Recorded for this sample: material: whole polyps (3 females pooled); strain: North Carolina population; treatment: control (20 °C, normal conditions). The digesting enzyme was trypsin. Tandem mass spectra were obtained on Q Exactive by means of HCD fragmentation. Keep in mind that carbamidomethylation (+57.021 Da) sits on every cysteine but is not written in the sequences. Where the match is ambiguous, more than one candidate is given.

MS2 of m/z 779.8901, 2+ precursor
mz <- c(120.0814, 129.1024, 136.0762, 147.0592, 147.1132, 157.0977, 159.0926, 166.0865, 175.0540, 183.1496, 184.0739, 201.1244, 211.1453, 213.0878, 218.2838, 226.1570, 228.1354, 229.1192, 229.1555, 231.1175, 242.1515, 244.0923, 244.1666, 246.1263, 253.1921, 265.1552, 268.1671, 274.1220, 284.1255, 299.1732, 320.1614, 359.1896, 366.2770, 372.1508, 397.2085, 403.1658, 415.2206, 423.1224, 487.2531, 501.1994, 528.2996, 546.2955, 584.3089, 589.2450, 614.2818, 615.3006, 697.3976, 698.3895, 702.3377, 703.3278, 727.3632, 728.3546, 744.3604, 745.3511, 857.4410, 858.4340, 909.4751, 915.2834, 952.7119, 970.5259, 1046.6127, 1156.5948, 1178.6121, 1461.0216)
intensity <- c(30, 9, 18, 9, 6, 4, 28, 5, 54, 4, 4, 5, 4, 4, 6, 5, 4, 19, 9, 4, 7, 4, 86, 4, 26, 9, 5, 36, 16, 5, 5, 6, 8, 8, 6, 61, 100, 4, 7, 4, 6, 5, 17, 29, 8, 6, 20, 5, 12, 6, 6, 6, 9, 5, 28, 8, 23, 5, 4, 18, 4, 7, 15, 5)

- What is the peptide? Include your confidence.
  [Carbamyl]-MVEWLLEQGADPK
Confidence in the match: fairly confident

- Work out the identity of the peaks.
  147.1132 = y1, 244.1666 = y2, 359.1896 = y3, 487.2531 = y5, 615.3006 = y6, 744.3604 = y7, 857.4410 = y8, 970.5259 = y9, 1156.5948 = y10, 175.0540 = b1, 274.1220 = b2, 403.1658 = b3, 589.2450 = b4, 702.3377 = b5, 129.1024 = y1-H2O, 226.1570 = y2-H2O, 147.0592 = a1, 246.1263 = a2, 201.1244 = internal-VE-CO, 213.0878 = internal-DP, 229.1192 = internal-VE, 244.0923 = internal-GAD, 284.1255 = internal-ADP, 372.1508 = internal-QGAD, 159.0926 = immonium W

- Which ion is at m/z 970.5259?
  Peak m/z 970.5259 -> y9: the last 9 residues (LLEQGADPK), charge 1+.